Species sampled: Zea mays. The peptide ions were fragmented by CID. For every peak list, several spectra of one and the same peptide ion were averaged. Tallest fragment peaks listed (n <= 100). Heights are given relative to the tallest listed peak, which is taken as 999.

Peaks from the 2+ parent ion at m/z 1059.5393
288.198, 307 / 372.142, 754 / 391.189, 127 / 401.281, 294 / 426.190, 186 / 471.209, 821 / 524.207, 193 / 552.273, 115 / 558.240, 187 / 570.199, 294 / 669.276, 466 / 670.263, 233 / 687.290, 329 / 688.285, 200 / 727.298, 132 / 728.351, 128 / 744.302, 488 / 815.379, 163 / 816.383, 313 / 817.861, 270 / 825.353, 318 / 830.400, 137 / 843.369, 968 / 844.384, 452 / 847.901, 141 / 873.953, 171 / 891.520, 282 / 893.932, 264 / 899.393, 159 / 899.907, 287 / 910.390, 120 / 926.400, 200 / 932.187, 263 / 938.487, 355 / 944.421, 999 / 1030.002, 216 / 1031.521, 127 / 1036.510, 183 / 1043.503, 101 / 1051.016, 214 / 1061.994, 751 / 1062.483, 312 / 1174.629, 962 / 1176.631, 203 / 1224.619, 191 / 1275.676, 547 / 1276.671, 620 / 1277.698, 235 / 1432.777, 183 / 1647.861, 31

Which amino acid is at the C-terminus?
The residue is arginine (R).

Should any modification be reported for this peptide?
No.

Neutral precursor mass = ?
2117.064 Da, i.e. (m/z − 1.00728) × 2.

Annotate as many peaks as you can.
* 288.20 = y2 +LR
* 401.28 = y3 +I
* 891.52 = y7
* 1174.63 = y10 +PGE
* 1275.68 = y11 +T
* 1647.86 = y15
* 873.95 = y16^2 +V
* 372.14 = b3 +DQQ
* 471.21 = b4 +V
* 558.24 = b5 +S
* 687.29 = b6 +E
* 744.30 = b7 +G
* 843.37 = b8 +V
* 944.42 = b9 +T
* 669.28 = b6-18
* 670.26 = b6-17
* 825.35 = b8-18
* 926.40 = b9-18
* 815.38 = a8
* 1051.02 = p-17^2
* 688.29 = b6 M+1
* 844.38 = b8 M+1
* 1276.67 = y11 M+1

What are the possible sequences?
DQQVSEGVTPGEDVYIILR, 99%

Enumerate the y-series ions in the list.
y2, y3, y7, y10, y11, y15 and y16.

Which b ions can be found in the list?
b3, b4, b5, b6, b7, b8 and b9.